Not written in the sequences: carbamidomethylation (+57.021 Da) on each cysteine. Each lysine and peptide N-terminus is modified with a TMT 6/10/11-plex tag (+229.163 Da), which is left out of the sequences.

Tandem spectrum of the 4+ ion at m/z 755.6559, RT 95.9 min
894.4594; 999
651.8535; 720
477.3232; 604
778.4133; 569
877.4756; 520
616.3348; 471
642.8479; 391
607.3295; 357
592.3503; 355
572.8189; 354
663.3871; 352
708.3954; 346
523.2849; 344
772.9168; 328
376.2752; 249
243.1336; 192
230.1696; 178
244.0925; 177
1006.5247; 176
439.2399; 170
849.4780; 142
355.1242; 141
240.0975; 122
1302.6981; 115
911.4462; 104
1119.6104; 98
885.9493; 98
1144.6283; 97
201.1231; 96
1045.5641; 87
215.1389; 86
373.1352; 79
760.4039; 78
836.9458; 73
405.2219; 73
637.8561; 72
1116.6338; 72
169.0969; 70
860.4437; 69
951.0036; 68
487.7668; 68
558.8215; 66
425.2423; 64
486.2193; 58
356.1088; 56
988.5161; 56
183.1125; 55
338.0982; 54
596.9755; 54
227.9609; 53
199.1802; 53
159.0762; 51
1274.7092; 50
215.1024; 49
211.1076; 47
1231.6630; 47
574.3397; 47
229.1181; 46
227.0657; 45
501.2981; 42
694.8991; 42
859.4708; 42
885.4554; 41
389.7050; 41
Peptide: RDNYVPAVSALEQDIIEVDADTK
Confidence in the match: confident, 99%
Modifications: only the fixed ones | Chemical formula: C126[13C]8H217N31[15N]2O45 | Calculated mass: 3018.5915 Da | Precursor mass error: +1.0 ppm | Backbone bonds with an ion: 18 of 22 | Species: Drosophila melanogaster
Assignments: 894.4594 = b(14)²⁺, 651.8535 = b(10)²⁺, 477.3232 = y(2), 877.4756 = b(5), 616.3348 = b(9)²⁺, 642.8479 = b(10)-H2O²⁺, 607.3295 = b(9)-H2O²⁺, 592.3503 = y(3), 572.8189 = b(8)²⁺, 663.3871 = y(4), 708.3954 = b(11)²⁺, 523.2849 = b(7)²⁺, 772.9168 = b(12)²⁺, 376.2752 = y(1), 243.1336 = LE internal, 230.1696 = intact tag, 244.0925 = QD internal, 1006.5247 = y(7), 439.2399 = b(5)²⁺, 849.4780 = a(5), 355.1242 = EQD-H2O internal, 1302.6981 = b(10), 1119.6104 = y(8), 885.9493 = b(14)-NH3²⁺, 1144.6283 = b(8), 201.1231 = DI-CO internal, 1045.5641 = b(7), 215.1389 = LE-CO internal, 373.1352 = EQD internal, 836.9458 = b(13)²⁺, 1116.6338 = a(8), 169.0969 = PA internal, 860.4437 = b(5)-NH3, 951.0036 = b(15)²⁺, 487.7668 = b(6)²⁺, 486.2193 = LEQD internal, 988.5161 = y(7)-H2O, 159.0762 = SA internal, 1274.7092 = a(10), 215.1024 = VD internal, 1231.6630 = b(9), 574.3397 = y(3)-H2O, 229.1181 = DI internal, 501.2981 = b(2), 885.4554 = b(14)-H2O²⁺, 389.7050 = b(4)²⁺

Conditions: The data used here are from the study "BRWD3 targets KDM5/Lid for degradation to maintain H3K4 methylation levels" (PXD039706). Organism: Drosophila melanogaster. Sample details: material: embryos; time: 18-24 h after egg laying; extract: anti-HA immunoprecipitation; mixed conditions: BRWD3-HA IP and Oregon-R control IP, 3 replicates each. Cleavage enzyme: trypsin. Measured on Orbitrap Fusion (HCD).